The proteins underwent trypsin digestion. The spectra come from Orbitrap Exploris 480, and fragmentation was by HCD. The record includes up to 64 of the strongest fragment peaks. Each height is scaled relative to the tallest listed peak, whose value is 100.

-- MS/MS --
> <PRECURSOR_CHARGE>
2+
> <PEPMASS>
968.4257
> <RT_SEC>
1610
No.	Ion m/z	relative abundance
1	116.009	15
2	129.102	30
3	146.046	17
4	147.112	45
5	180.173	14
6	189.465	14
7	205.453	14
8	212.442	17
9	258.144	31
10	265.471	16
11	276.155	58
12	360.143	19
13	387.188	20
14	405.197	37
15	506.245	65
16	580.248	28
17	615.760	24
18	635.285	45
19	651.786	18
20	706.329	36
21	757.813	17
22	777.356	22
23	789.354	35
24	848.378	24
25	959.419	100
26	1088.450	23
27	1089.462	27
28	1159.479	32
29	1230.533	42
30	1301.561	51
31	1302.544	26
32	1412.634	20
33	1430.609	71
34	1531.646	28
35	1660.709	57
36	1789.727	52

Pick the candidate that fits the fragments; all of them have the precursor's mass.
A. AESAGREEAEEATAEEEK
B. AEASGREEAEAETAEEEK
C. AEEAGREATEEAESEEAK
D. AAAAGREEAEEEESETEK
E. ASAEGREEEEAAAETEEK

(E)

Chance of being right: 99%
Interpreted peaks:
y1-H2O 129.102
y1 147.112
y2-H2O 258.144
y2 276.155
internal ETE 360.143
y3-H2O 387.188
y3 405.197
y4 506.245
b11(2+) 580.248
b12(2+) 615.760
y5 635.285
y6 706.329
b15-NH3(2+) 757.813
y7 777.356
y14(2+) 789.354
b9 959.419
b10 1088.450
y10-NH3 1089.462
b11 1159.479
b12 1230.533
b13 1301.561
b14 1430.609
b15 1531.646
b16 1660.709
b17 1789.727